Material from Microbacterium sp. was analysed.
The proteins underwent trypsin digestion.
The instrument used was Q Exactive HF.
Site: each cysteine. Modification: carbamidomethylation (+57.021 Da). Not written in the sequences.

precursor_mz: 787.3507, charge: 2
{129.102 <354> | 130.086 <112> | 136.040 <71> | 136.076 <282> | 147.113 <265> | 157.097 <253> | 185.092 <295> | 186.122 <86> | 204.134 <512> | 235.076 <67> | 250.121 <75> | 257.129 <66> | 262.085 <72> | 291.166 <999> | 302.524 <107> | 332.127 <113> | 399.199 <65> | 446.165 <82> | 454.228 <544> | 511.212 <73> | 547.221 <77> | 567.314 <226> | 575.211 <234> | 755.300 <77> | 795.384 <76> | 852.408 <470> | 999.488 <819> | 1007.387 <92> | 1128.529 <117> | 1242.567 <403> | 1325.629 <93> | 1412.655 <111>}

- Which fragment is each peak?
  * 147.113 = y(1)
* 204.134 = y(2)
* 291.166 = y(3)
* 454.228 = y(4)
* 567.314 = y(5)
* 999.488 = y(9)
* 1128.529 = y(10)
* 1242.567 = y(11)
* 185.092 = b(2)
* 332.127 = b(3)
* 446.165 = b(4)
* 575.211 = b(5)
* 1007.387 = b(9)
* 129.102 = y(1)-18
* 130.086 = y(1)-17
* 186.122 = y(2)-18
* 511.212 = b(5)-64
* 157.097 = a(2)
* 547.221 = a(5)
* 235.076 = int SM(+15.99)
* 262.085 = int M(+15.99)N
* 399.199 = int GNNL
* 136.076 = imm. Y

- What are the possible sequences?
  PSM(+15.99)NEFGNNLYSGK
Assignment confidence: 0.99
Other possibilities: none close

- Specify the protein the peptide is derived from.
  Protein-export membrane protein SecF (secF, A0AAD3ZZW4, Microbacterium maritypicum), residues 2 to 15.